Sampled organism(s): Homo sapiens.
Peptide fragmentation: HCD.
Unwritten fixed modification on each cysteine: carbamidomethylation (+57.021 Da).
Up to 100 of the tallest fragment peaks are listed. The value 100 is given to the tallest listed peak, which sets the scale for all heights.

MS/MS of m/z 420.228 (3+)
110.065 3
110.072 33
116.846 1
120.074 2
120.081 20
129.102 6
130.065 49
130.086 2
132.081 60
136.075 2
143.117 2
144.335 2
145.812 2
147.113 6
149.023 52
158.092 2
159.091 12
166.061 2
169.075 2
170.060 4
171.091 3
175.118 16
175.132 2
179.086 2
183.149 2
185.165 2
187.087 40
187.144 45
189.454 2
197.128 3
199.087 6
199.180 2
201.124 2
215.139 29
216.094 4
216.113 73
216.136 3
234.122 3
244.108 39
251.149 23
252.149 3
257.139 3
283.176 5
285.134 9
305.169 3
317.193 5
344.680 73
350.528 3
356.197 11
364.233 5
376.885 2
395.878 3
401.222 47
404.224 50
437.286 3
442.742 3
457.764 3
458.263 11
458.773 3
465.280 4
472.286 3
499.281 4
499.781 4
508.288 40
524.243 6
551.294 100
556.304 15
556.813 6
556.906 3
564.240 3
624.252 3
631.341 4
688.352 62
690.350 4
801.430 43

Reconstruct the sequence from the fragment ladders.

The precursor at m/z 420.228, charge 3+, has a neutral mass of 1257.662 Da.

The y ladder begins at 19.018 (water plus a proton) and is read from the C-terminus:
y1 175.118: +156.100 = R
y3 317.193: +142.075 = maybe A + A
y4 404.224: +87.031 = S
y5 551.294: +147.070 = F
y6 688.352: +137.058 = H
y7 801.430: +113.078 = L/I
Mass difference, last y ion to MH+: 457.24 = residues left unassigned

Result: [457.24 Da]LHFS[142.075 Da]R, incomplete where a mass is shown. L = Leu or Ile.

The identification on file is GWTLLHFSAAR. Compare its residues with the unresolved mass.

457.24: GWTL, 457.233 by calculation
142.075: AA, 142.074 by calculation
Whole peptide: calculated 1257.662 Da, measured 1257.662.

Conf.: 0.99
Peak assignments: 175.118 (y(1)); 317.193 (y(3)); 404.224 (y(4)); 551.294 (y(5)); 688.352 (y(6)); 344.680 (y(6)++); 801.430 (y(7)); 401.222 (y(7)++); 457.764 (y(8)++); 508.288 (y(9)++); 244.108 (b(2)); 158.092 (y(1)-NH3); 499.281 (y(9)-H2O++); 216.113 (a(2)); 187.144 (int TL-CO); 197.128 (int TL-H2O); 215.139 (int TL); 251.149 (int LH); 257.139 (int HF-CO); 285.134 (int HF); 364.233 (int LLH); 465.280 (int TLLH); 110.072 (imm(H)); 120.081 (imm(F)); 159.091 (imm(W)); 499.781 (y(9)-H2O++ 13C)